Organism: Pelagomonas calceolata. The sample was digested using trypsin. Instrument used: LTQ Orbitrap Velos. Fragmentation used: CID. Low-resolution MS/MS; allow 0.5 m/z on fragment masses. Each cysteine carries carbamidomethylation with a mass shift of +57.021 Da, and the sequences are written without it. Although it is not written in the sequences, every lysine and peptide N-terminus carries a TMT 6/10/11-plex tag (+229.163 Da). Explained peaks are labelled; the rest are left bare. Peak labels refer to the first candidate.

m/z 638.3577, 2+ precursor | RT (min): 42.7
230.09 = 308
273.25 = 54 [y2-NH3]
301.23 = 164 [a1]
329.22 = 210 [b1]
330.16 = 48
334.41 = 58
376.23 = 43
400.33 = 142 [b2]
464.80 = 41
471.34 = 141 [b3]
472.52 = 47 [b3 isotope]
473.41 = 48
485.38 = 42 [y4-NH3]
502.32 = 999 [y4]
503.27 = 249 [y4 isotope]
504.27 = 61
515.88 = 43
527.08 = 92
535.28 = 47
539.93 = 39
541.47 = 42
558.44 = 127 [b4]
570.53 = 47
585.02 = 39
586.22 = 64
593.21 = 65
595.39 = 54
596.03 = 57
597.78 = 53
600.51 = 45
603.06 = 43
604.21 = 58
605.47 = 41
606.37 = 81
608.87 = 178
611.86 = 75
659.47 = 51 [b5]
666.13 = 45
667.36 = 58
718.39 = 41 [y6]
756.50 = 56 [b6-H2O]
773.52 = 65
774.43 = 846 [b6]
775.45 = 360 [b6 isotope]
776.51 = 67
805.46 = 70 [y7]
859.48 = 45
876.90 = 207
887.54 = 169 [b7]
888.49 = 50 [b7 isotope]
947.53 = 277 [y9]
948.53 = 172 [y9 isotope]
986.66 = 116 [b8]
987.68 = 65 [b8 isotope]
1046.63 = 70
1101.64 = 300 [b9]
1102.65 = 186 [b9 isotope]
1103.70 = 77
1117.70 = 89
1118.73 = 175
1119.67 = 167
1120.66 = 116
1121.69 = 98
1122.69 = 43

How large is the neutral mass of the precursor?
From (m/z − 1.00728) × 2 we get 1274.701 Da.

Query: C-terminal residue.
Arginine [R].

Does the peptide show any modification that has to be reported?
The answer is no.

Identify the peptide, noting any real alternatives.
  VAASTDLVDR: 0.99

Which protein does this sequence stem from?
Serine aminopeptidase S33 domain-containing protein (PCAL00307_LOCUS20679, A0A7S4A6D7), residues 126 to 135.

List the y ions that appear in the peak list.
y4, y6, y7 and y9.

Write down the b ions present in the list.
b1, b2, b3, b4, b5, b6, b7, b8 and b9.

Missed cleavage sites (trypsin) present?
Missed cleavages: none.